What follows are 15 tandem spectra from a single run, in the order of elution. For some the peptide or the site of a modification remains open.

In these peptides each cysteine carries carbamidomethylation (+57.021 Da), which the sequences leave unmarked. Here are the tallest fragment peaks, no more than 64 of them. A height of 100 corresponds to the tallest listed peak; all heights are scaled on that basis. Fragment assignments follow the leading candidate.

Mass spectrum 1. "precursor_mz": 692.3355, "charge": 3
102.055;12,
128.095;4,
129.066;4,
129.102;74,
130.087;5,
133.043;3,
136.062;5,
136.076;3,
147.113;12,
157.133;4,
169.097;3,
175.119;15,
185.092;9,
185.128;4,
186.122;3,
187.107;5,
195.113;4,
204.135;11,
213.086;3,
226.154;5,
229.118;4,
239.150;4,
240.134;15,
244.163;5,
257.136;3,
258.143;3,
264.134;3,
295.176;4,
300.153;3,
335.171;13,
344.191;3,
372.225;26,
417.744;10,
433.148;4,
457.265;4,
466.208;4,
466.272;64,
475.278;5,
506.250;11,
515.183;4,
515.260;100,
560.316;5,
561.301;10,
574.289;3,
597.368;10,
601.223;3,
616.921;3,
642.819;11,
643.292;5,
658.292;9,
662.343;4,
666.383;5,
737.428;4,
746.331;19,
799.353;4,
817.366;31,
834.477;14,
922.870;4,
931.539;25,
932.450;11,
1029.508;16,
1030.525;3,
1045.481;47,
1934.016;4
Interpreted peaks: E immonium (102.055); internal AG (129.066); y1-H2O (129.102); y1-NH3 (130.087); y1 (147.113); internal AL-CO (157.133); internal PA (169.097); internal DP-CO (185.092); internal AL (185.128); y2-H2O (186.122); y2-NH3 (187.107); internal PP (195.113); y2 (204.135); internal DP (213.086); internal PK (226.154); internal LD (229.118); b2-H2O (239.150); b2-NH3 (240.134); y3-NH3 (258.143); internal DAL (300.153); b3 (344.191); y4 (372.225); y9-H3PO4^2 (417.744); internal PPAS(ph) (433.148); y10-H3PO4^2 (466.272); y10-H2O^2 (506.250); y10^2 (515.260); b5 (574.289); y6 (597.368); internal PPAS(ph)PK (658.292); y7-H3PO4 (666.383); y8-H3PO4 (737.428); b7 (746.331); b8-H2O (799.353); b8 (817.366); y9-H3PO4 (834.477); y10-H3PO4 (931.539); y9 (932.450); y10 (1029.508); b10 (1045.481)
Top hit: KQSTEGDALDPPAS(ph)PKPAGK isolated at M+1
Posterior probability: 0.99
Alternatives: none
Intensity explained: 83% | Bonds covered: 10 of 19 | Source protein: AT-rich interactive domain-containing protein 5A (ARID5A, Q03989) | Position in protein: 10-29 | Order not fixed by the main ion series: K1-S3, T4-E5, G6-D7, L9-D10, P12-S14, P15-K16, P17-A18

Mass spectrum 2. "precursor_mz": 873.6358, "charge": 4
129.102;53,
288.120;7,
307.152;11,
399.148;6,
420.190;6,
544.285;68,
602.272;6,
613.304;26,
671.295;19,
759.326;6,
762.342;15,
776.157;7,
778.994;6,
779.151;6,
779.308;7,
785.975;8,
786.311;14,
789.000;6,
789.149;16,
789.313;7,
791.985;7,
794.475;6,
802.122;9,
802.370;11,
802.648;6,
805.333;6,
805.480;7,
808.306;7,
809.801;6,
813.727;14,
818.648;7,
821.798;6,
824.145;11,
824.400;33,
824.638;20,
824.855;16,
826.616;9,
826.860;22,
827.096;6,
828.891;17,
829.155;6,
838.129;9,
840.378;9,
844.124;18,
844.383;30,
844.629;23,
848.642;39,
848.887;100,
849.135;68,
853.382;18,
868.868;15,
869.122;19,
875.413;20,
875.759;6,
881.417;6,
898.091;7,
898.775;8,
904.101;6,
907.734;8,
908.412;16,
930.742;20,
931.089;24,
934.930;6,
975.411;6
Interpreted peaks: b3 (288.120); y7-H3PO4^2 (307.152); b4-H2O (399.148); y8^2 (420.190); y6 (544.285); b6 (602.272); y7-H3PO4 (613.304); b7-H3PO4 (671.295); y16^2 (762.342); y32^4 (826.616); y32^4 isotope (826.860); precursor-H3PO4^4 (848.642); precursor-H3PO4^4 isotope (848.887); precursor-H3PO4^4 2nd isotope (849.135); precursor-NH3^4 (868.868); precursor-NH3^4 isotope (869.122); y26^3 (875.413); y27^3 (907.734); y9-H2O (908.412); y19^2 (934.930); b18-NH3^2 (975.411)
Top hit: ADTEGKS(ph)PSHSSSNRPFTPPTSTGGSKS(ph)PGSAGR isolated at M+2
Posterior probability: 0.45
Alternatives: ADTEGKSPSHSSSNRPFT(ph)PPTSTGGSKS(ph)PGSAGR isolated at M+2 (prob. 0.20); ADTEGKSPSHS(ph)SSNRPFTPPTSTGGSKS(ph)PGSAGR isolated at M+2 (prob. 0.05); something unlisted (prob. 0.30)
Localization is not certain.

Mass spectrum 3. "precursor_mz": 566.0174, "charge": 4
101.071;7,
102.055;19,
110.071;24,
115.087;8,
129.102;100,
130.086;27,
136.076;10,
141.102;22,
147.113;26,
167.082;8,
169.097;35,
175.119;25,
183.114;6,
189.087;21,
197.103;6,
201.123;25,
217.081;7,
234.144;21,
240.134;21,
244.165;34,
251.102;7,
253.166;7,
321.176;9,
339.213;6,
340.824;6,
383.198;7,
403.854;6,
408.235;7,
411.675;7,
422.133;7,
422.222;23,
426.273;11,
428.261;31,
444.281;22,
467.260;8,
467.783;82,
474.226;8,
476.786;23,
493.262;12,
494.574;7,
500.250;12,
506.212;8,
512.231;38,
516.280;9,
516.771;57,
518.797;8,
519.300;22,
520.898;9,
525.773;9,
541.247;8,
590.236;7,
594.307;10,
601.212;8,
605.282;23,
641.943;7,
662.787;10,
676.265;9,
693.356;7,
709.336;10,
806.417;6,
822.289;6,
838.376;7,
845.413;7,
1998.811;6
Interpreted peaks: E immonium (102.055); y1-H2O (129.102); y1-NH3 (130.086); y1 (147.113); y2 (234.144); y3 (321.176); y4 (422.222); b4-H2O (426.273); b4 (444.281); y5 (493.262); y6 (594.307); y7 (709.336); y8 (838.376)
Top hit: TTKIPCKSS(ph)PELEDTATSSK isolated at M+1
Posterior probability: 0.70
Alternatives: TTKIPCKS(ph)SPELEDTATSSK isolated at M+1 (prob. 0.20)
Localization is not certain.
Source protein: Proliferation marker protein Ki-67 (MKI67, P46013) | Position in protein: 2820-2839

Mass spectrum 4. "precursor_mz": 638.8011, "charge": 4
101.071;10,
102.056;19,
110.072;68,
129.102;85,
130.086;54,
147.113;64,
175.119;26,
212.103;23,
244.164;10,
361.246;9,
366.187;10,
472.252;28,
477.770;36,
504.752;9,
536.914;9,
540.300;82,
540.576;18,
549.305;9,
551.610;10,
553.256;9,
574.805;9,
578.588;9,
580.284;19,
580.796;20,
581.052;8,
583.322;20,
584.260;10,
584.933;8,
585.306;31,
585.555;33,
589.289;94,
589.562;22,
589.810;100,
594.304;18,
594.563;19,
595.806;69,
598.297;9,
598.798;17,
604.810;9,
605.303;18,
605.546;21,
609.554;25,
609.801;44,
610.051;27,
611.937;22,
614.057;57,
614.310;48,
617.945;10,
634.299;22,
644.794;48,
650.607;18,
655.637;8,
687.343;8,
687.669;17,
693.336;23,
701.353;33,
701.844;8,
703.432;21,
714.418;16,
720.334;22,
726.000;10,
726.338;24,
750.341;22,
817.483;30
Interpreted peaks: Q immonium (101.071); H immonium (110.072); y1-H2O (129.102); y1-NH3 (130.086); y1 (147.113); y3 (361.246); b4 (472.252); y8^2 (477.770); b9-H3PO4^2 (504.752); y10-NH3^2 (574.805); y10^2 (583.322); precursor-H3PO4^4 (614.057); precursor-H3PO4^4 isotope (614.310); precursor-NH3^4 (634.299); b11-H3PO4^2 (644.794); b16^3 (650.607); y6 (703.432); b13-H3PO4^2 (750.341); y7 (817.483)
Top hit: LRSDSHS(ph)RSLS(ph)PNHNTLQTLK isolated at M+1
Posterior probability: 0.30
Alternatives: LRSDSHSRS(ph)LS(ph)PNHNTLQTLK isolated at M+1 (prob. 0.25); LRSDS(ph)HSRSLS(ph)PNHNTLQTLK isolated at M+1 (prob. 0.25); something unlisted (prob. 0.20)
Localization is not certain.

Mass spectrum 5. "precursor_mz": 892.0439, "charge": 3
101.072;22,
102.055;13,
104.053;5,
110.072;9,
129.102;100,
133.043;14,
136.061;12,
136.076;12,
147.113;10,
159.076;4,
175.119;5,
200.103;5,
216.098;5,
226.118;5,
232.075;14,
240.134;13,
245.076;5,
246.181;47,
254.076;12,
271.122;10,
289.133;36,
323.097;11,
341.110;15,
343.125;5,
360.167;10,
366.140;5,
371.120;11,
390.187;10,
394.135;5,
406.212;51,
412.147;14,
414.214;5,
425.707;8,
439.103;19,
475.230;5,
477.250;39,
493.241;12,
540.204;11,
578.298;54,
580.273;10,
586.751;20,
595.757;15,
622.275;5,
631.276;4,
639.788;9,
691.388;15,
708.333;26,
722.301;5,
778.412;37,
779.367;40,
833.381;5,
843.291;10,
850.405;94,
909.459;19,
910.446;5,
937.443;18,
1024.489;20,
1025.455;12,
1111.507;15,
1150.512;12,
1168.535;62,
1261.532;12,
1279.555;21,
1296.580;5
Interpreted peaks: E immonium (102.055); M immonium (104.053); H immonium (110.072); y1-H2O (129.102); C(cam) immonium (133.043); Y immonium (136.076); y1 (147.113); y3^2 (200.103); y10-H2O^2 (586.751); y10^2 (595.757); y11-H2O^2 (622.275); y11^2 (631.276); y11 (1261.532)
Top hit: KSDM(ox)CEGCRSLAAGHPGY(ph)ISHDK isolated at M+2
Posterior probability: 0.35
Alternatives: something unlisted (prob. 0.65)

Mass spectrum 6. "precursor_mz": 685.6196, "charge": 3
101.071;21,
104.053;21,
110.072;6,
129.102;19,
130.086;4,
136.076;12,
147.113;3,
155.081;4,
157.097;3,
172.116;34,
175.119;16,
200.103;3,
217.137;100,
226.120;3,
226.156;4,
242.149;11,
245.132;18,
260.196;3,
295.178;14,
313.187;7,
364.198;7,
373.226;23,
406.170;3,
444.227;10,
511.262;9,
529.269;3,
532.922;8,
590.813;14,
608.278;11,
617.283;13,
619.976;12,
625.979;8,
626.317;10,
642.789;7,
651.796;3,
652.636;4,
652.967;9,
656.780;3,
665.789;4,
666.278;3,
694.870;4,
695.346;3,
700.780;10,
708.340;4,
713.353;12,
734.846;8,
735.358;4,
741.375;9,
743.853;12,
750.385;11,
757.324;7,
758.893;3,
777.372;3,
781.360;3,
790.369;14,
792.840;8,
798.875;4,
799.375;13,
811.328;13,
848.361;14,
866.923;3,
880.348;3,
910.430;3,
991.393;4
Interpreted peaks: Q immonium (101.071); M immonium (104.053); y1 (175.119); internal QA (200.103); a2 (217.137); internal PK (226.156); internal LQ (242.149); b2 (245.132); internal LQA (313.187); y3 (373.226); y7^2 (406.170); b4 (444.227); y5-H3PO4 (529.269); y11-H3PO4^2 (617.283); precursor-H3PO4^3 (652.967); y11^2 (666.278); y12-H3PO4^2 (700.780); y7-H3PO4 (713.353); y13-H3PO4^2 (757.324); b14-H3PO4^2 (792.840); y7 (811.328); y8-H3PO4 (880.348)
Top hit: MLQAIS(ph)PKQS(ph)PSSS(ph)PTR
Posterior probability: 0.75
Alternatives: MLQAIS(ph)PKQS(ph)PSS(ph)SPTR (prob. 0.20); MLQAIS(ph)PKQS(ph)PS(ph)SSPTR (prob. 0.05)
Localization is not certain.
Source protein: Choline-phosphate cytidylyltransferase A (PCYT1A, P49585) | Position in protein: 310-326

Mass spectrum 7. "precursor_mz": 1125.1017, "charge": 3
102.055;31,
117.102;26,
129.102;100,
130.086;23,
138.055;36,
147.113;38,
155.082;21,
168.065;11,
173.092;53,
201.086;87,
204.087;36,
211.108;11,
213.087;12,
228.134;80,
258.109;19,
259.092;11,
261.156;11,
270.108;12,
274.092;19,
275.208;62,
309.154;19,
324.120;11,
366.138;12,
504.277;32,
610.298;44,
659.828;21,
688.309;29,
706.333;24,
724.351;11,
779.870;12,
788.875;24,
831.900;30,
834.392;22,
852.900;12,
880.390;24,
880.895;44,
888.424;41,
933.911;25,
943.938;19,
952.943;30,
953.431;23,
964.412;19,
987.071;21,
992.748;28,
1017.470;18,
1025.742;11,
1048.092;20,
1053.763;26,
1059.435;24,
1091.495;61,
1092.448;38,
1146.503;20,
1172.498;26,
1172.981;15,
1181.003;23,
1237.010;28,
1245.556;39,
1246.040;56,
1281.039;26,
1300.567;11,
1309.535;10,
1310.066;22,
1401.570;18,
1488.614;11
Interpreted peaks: E immonium (102.055); y1-H2O (129.102); y1-NH3 (130.086); y1 (147.113); a2 (173.092); b2 (201.086); internal QE (258.109); internal EE (259.092); b3-H2O (270.108); y2 (275.208); y4 (504.277); y11^2 (610.298); y12^2 (659.828); y6 (706.333); y13^2 (724.351); y14-H2O^2 (779.870); y14^2 (788.875); y7 (834.392); y15^2 (852.900); y16^2 (888.424); y17-H2O^2 (943.938); y17^2 (952.943); y18^2 (1017.470); y10 (1091.495); y20^2 (1146.503); y21-H3PO4^2 (1181.003)
Top hit: AESSDS(ph)GAES(ph)EEEEAQEEVKGAEQSDNDKK isolated at M+1
Posterior probability: 0.35
Alternatives: AES(ph)SDSGAES(ph)EEEEAQEEVKGAEQSDNDKK isolated at M+1 (prob. 0.35); AESS(ph)DSGAES(ph)EEEEAQEEVKGAEQSDNDKK isolated at M+1 (prob. 0.20)
Localization is not certain.
Source protein: Acyl-CoA-binding domain-containing protein 5 (ACBD5, Q5T8D3) | Position in protein: 191-220

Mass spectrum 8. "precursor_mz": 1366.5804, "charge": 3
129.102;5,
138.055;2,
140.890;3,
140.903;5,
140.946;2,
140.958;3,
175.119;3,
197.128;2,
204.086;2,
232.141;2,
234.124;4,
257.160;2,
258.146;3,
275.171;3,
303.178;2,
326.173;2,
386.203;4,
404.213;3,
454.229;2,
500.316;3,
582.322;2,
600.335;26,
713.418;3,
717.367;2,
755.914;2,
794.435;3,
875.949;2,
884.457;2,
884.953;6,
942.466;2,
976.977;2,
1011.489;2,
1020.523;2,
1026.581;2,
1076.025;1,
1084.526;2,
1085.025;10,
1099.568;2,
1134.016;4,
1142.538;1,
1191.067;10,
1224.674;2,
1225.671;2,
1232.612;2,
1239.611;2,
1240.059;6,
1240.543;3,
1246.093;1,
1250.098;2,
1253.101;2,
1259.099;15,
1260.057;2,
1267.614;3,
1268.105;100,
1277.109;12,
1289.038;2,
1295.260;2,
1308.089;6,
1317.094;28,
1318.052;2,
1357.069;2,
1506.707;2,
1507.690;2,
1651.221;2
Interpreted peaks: y1-H2O (129.102); y2-H2O (257.160); y2-NH3 (258.146); y2 (275.171); y3-H2O (386.203); y3 (404.213); y5-H2O (582.322); y5 (600.335); y6 (713.418); b7 (794.435); b9 (1020.523); y9 (1099.568); b11 (1232.612); b13 (1506.707)
Top hit: LKNGFPHPEPDCNPSEAASEES(ph)NS(ph)EIEQEIPVEQK isolated at M+2
Posterior probability: 0.15
Alternatives: LKNGFPHPEPDCNPSEAAS(ph)EESNS(ph)EIEQEIPVEQK isolated at M+2 (prob. 0.15); LKNGFPHPEPDCNPS(ph)EAASEESNS(ph)EIEQEIPVEQK isolated at M+2 (prob. 0.15); LKNGFPHPEPDCNPSEAAS(ph)EES(ph)NSEIEQEIPVEQK isolated at M+2 (prob. 0.15); something unlisted (prob. 0.40)
Localization is not certain.

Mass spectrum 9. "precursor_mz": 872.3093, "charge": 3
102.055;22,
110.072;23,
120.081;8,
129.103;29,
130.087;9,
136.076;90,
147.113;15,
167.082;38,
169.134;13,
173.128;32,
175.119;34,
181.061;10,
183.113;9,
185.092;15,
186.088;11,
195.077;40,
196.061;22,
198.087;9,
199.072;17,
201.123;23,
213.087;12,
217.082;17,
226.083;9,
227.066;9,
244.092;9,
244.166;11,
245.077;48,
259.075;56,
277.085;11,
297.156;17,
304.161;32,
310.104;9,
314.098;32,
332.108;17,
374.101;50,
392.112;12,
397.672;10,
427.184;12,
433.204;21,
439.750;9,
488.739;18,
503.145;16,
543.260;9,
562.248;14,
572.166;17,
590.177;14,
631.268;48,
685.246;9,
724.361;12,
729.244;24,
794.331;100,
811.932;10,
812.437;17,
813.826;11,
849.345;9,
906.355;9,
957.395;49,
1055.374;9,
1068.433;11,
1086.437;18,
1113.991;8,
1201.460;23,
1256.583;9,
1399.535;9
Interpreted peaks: a1 (102.055); Y immonium (136.076); internal SL-CO (173.128); y1 (175.119); internal SL-H2O (183.113); internal AN (186.088); internal ES-H2O (199.072); internal SL (201.123); b2-CH4SO (213.087); internal ES (217.082); internal DE-H2O (227.066); internal DE (245.077); b2-H2O (259.075); b2 (277.085); y2 (304.161); internal DES-H2O (314.098); internal DES (332.108); b3-H2O (374.101); b3 (392.112); y6-H3PO4^2 (397.672); y3 (433.204); b4-H2O (503.145); y4 (562.248); b5-H2O (590.177); y5-H3PO4 (631.268); y5 (729.244); y6-H3PO4 (794.331); b8 (906.355); y7-H3PO4 (957.395); y7 (1055.374); y8-H3PO4 (1086.437); y9-H3PO4 (1201.460)
Top hit: EM(ox)DESLANLS(ph)EDEYYS(ph)EEER isolated at M+1
Posterior probability: 0.95
Alternatives: none
Intensity explained: 66% | Bonds covered: 9 of 19 | Source protein: Lysine-specific histone demethylase 1A (KDM1A, O60341) | Position in protein: 122-141 | Order not fixed by the main ion series: E1-M2, E4-N8, L9-E13

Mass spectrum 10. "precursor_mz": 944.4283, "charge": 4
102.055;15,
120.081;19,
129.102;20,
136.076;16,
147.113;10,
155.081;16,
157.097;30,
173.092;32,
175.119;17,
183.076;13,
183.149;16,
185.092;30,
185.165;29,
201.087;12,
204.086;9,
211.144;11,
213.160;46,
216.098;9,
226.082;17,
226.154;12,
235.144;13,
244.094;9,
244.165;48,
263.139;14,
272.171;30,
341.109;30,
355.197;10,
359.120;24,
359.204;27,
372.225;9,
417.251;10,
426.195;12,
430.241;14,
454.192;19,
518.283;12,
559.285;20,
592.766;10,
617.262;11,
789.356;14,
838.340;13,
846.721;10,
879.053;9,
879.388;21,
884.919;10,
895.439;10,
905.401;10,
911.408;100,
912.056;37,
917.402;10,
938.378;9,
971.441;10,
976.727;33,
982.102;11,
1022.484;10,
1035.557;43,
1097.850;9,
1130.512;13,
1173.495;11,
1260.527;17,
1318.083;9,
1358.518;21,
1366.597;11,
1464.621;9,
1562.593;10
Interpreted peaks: a1 (102.055); F immonium (120.081); y1-H2O (129.102); y1 (147.113); a2 (173.092); b2-H2O (183.076); b2 (201.087); y2-H2O (226.154); y2 (244.165); y3-NH3 (355.197); y3 (372.225); y9^2 (518.283); y15^2 (884.919); y17^2 (1022.484); y9 (1035.557); b12-H2O (1366.597)
Top hit: EAPS(ph)PLM(ox)IHSPQMSQFQSLTHQS(ph)PPQQNVQPK isolated at M+1
Posterior probability: 0.15
Alternatives: EAPSPLM(ox)IHS(ph)PQMSQFQSLTHQS(ph)PPQQNVQPK isolated at M+1 (prob. 0.15); EAPS(ph)PLMIHSPQM(ox)SQFQSLTHQS(ph)PPQQNVQPK isolated at M+1 (prob. 0.10); something unlisted (prob. 0.60)
Localization is not certain.

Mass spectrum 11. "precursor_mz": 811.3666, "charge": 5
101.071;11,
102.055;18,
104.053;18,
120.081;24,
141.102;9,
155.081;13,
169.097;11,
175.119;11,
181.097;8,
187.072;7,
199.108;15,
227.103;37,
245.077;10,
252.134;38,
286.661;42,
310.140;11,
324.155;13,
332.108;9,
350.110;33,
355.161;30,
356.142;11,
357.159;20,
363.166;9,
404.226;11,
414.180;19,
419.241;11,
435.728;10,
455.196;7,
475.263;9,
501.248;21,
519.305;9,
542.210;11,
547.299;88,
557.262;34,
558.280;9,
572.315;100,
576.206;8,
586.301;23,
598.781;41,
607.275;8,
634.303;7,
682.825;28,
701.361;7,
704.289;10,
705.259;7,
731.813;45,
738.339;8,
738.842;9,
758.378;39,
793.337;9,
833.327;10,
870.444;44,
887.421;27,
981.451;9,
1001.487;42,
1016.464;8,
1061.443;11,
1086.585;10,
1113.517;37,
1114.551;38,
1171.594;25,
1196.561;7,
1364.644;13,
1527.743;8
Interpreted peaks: Q immonium (101.071); E immonium (102.055); M immonium (104.053); F immonium (120.081); internal PA-CO (141.102); internal GP (155.081); internal PA (169.097); y1 (175.119); internal EG (187.072); internal EP-CO (199.108); internal EP (227.103); internal DE (245.077); y5^2 (286.661); internal EPP (324.155); internal SDE (332.108); internal PAT(ph) (350.110); internal PEQ (355.161); internal PEE (356.142); internal QFS (363.166); y3 (404.226); b3 (419.241); internal PPEM (455.196); y4 (475.263); internal PEEGE (542.210); y10^2 (557.262); b9^2 (558.280); y5 (572.315); internal PAT(ph)PE (576.206); y11-H3PO4^2 (598.781); y12-H3PO4^2 (634.303); y13-H3PO4^2 (682.825); y6 (701.361); internal PEQFSD (704.289); y13^2 (731.813); y7 (758.378); y8 (887.421); y9 (1016.464); y10 (1113.517); y11-H3PO4 (1196.561); y13-H3PO4 (1364.644)
Top hit: RYVEPPEMIGPM(ox)LPEQFSDEVEPAT(ph)PEEGEPATQR isolated at M+1
Posterior probability: 0.60
Alternatives: RYVEPPEM(ox)IGPMLPEQFSDEVEPAT(ph)PEEGEPATQR isolated at M+1 (prob. 0.30)
Localization is not certain.
Source protein: G antigen 10 (GAGE10, A6NGK3) | Position in protein: 15-49

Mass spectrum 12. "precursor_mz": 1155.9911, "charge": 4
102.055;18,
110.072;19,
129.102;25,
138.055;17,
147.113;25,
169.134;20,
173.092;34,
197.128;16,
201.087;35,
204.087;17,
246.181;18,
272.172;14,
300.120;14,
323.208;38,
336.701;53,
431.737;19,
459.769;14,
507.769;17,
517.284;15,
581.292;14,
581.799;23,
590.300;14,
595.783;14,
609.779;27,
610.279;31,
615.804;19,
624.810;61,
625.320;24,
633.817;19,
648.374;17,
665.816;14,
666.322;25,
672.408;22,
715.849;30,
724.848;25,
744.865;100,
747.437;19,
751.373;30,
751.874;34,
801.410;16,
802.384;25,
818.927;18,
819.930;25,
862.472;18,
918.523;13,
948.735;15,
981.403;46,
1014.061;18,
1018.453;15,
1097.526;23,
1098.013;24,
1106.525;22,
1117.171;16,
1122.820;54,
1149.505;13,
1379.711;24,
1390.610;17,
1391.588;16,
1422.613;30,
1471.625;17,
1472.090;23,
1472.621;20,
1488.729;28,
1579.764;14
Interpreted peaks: E immonium (102.055); a2 (173.092); b2 (201.087); y2 (272.172); internal PPK (323.208); y5^2 (336.701); y7^2 (459.769); y8^2 (517.284); y9^2 (581.799); internal PPKPEV (648.374); b14-H3PO4^2 (724.848); y12^2 (744.865); y13^2 (802.384); y7 (918.523); y17^2 (1018.453); y25-NH3^2 (1472.090); y12 (1488.729)
Top hit: AEPPKPEVVDS(ph)TESIPVS(ph)DEDSDAM(ox)VDDPNDEDFVPFRPR isolated at M+2
Posterior probability: 0.25
Alternatives: AEPPKPEVVDS(ph)TESIPVSDEDS(ph)DAM(ox)VDDPNDEDFVPFRPR isolated at M+2 (prob. 0.20); AEPPKPEVVDSTES(ph)IPVS(ph)DEDSDAM(ox)VDDPNDEDFVPFRPR isolated at M+2 (prob. 0.10); AEPPKPEVVDSTES(ph)IPVSDEDS(ph)DAM(ox)VDDPNDEDFVPFRPR isolated at M+2 (prob. 0.10); something unlisted (prob. 0.35)
Localization is not certain.

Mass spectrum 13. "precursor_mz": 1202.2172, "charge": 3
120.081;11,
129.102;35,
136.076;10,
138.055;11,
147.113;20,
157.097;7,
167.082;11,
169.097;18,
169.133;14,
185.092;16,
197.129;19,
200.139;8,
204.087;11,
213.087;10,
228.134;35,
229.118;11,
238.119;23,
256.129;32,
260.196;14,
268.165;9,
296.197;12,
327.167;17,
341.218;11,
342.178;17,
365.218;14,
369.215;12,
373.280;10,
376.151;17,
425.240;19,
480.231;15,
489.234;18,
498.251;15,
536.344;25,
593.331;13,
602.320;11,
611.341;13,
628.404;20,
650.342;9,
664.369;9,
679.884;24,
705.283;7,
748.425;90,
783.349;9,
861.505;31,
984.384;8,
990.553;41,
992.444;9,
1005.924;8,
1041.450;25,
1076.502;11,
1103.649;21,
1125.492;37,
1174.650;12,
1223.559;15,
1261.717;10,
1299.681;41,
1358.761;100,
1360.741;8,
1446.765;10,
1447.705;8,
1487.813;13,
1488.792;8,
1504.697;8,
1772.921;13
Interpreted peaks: y1-H2O (129.102); Y immonium (136.076); y1 (147.113); internal GV (157.097); internal PS-H2O (167.082); internal PS (185.092); a2 (200.139); internal PD (213.087); b2 (228.134); internal PSA-H2O (238.119); internal PSA (256.129); y2 (260.196); b3 (342.178); internal PSAI (369.215); y3 (373.280); internal PDY (376.151); internal LPDY (489.234); y4 (536.344); internal PDYLI (602.320); internal PSAIEL (611.341); y12^2 (679.884); y6 (748.425); y7 (861.505); b19-H2O^2 (984.384); y8 (990.553); y9 (1103.649); y11 (1261.717); y12 (1358.761); y13 (1487.813); y28^2 (1504.697)
Top hit: LNNSS(ph)PNSSGGVKEDCTASMEPSAIELPDYLIK isolated at M+1
Posterior probability: 0.55
Alternatives: LNNS(ph)SPNSSGGVKEDCTASMEPSAIELPDYLIK isolated at M+1 (prob. 0.10); LNNSSPNS(ph)SGGVKEDCTASMEPSAIELPDYLIK isolated at M+1 (prob. 0.05); LNNSSPNSS(ph)GGVKEDCTASMEPSAIELPDYLIK isolated at M+1 (prob. 0.05); something unlisted (prob. 0.25)
Localization is not certain.

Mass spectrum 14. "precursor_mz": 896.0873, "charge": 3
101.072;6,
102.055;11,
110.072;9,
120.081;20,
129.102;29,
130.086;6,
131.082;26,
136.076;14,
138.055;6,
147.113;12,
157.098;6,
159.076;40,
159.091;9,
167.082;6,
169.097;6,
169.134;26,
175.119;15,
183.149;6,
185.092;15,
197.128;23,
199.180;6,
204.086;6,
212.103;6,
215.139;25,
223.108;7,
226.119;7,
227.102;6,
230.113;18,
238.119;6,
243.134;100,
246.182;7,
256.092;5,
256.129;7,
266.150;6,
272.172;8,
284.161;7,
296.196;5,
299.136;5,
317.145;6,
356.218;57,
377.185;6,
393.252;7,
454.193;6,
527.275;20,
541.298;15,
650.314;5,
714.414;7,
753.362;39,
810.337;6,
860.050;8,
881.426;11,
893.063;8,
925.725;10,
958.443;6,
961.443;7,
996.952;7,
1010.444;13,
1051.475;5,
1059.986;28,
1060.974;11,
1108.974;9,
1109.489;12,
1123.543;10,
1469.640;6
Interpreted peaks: Q immonium (101.072); E immonium (102.055); H immonium (110.072); internal SA-CO (131.082); internal PS-CO (157.098); internal SA (159.076); W immonium (159.091); internal PS-H2O (167.082); internal PV-CO (169.134); y1 (175.119); internal PS (185.092); internal PV (197.128); a2 (215.139); internal QP (226.119); internal PE (227.102); internal PSA-H2O (238.119); b2 (243.134); internal PSA (256.129); b3 (356.218); y6^2 (377.185); y6 (753.362); y7 (881.426); y18-H3PO4^2 (1059.986); y18^2 (1108.974); y9 (1123.543)
Top hit: LELLPSAES(ph)PVCWLEQPESHQR isolated at M+1
Posterior probability: 0.75
Alternatives: LELLPS(ph)AESPVCWLEQPESHQR isolated at M+1 (prob. 0.15)
Localization is not certain.
Source protein: Mediator of RNA polymerase II transcription subunit 26 (MED26, O95402) | Position in protein: 329-350

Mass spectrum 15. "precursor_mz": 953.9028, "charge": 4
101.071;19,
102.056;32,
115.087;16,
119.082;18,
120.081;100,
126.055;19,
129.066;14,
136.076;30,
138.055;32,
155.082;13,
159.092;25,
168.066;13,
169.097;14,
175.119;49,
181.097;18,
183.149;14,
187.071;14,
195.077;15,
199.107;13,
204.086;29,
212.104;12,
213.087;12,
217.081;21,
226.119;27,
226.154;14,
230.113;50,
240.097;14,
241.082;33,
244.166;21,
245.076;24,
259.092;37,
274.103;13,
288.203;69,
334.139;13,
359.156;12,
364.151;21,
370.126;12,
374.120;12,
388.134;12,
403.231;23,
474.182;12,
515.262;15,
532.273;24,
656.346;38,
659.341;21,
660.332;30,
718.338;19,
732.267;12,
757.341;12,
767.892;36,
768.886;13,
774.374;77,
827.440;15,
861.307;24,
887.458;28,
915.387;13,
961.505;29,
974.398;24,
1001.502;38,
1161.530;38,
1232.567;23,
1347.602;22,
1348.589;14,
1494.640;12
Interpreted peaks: Q immonium (101.071); E immonium (102.056); F immonium (120.081); internal PG (155.082); y1 (175.119); internal DA (187.071); b2-H2O (212.104); b2-NH3 (213.087); internal SE (217.081); b2 (230.113); internal EE-H2O (241.082); internal ED (245.076); internal EE (259.092); internal SDA (274.103); y2 (288.203); internal DAF (334.139); b3 (359.156); internal SEF (364.151); internal EEE-H2O (370.126); internal EDE (374.120); internal EEE (388.134); y3 (403.231); b4 (474.182); y4 (532.273); y5 (660.332); b6 (732.267); y6-NH3 (757.341); y6 (774.374); b7 (861.307); y7 (887.458); b8 (974.398); y8 (1001.502); y9 (1161.530); y10 (1232.567); y11 (1347.602)
Top hit: TQEDEEEISTS(ph)PGVSEFVSDAFDACNLNQEDLR isolated at M+1
Posterior probability: 0.65
Alternatives: TQEDEEEISTSPGVS(ph)EFVSDAFDACNLNQEDLR isolated at M+1 (prob. 0.10); TQEDEEEIS(ph)TSPGVSEFVSDAFDACNLNQEDLR isolated at M+1 (prob. 0.10); TQEDEEEIST(ph)SPGVSEFVSDAFDACNLNQEDLR isolated at M+1 (prob. 0.05)
Localization is not certain.
Source protein: Synapse-associated protein 1 (SYAP1, Q96A49) | Position in protein: 259-291

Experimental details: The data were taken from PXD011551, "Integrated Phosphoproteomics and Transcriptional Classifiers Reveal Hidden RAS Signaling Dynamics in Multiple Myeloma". The sample under study is from Homo sapiens. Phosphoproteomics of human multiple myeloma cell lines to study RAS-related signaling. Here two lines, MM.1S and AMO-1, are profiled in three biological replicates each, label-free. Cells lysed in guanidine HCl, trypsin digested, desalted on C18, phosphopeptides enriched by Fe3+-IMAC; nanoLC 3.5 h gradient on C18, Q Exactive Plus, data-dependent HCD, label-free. Sample details: health: multiple myeloma; strain: AMO-1; extract: phosphopeptide enrichment (Fe3+-IMAC). Enzymatic digestion was performed using trypsin. Note that the data were acquired on Q Exactive Plus with HCD fragmentation.